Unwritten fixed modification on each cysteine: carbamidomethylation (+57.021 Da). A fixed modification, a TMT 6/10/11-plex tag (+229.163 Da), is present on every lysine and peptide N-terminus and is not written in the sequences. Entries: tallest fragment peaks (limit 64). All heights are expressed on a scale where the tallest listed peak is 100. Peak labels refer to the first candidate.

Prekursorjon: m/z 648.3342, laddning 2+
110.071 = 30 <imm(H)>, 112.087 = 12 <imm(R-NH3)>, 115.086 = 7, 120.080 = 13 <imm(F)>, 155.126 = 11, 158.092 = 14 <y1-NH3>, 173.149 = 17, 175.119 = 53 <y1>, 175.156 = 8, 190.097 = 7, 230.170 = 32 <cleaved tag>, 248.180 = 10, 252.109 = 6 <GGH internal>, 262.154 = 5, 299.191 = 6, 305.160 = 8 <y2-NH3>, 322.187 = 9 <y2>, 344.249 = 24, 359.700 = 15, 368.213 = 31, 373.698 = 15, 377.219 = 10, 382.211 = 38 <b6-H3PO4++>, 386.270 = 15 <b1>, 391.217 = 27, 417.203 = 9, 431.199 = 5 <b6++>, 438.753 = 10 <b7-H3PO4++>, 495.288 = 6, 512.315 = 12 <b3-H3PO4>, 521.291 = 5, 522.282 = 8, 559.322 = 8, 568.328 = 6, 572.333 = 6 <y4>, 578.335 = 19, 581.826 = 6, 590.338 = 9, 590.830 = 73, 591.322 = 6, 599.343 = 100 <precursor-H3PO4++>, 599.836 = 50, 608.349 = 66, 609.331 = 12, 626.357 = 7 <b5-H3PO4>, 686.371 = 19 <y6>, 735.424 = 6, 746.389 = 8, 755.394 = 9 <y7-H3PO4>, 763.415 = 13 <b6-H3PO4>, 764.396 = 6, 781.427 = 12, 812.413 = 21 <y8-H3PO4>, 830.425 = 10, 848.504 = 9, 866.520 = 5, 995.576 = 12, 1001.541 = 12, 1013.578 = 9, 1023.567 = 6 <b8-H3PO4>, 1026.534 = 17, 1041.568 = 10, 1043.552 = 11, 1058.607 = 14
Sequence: RGS[+79.9663]GGHIFR
Confidence in the match: very strong, 99%
PTMs: phosphorylation on S3
Calculated monoisotopic mass: 1294.6499 Da
Precursor error: +3.1 ppm
Intensity explained: 42%
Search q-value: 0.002
Residues the ladder does not order: G2-S3

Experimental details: The sample derives from Homo sapiens. Experimental condition: strain: HuCCT1; material: biliary tract cancer cells; extract: IMAC phosphopeptide enrichment. Digestion was done with trypsin. Run on Q Exactive.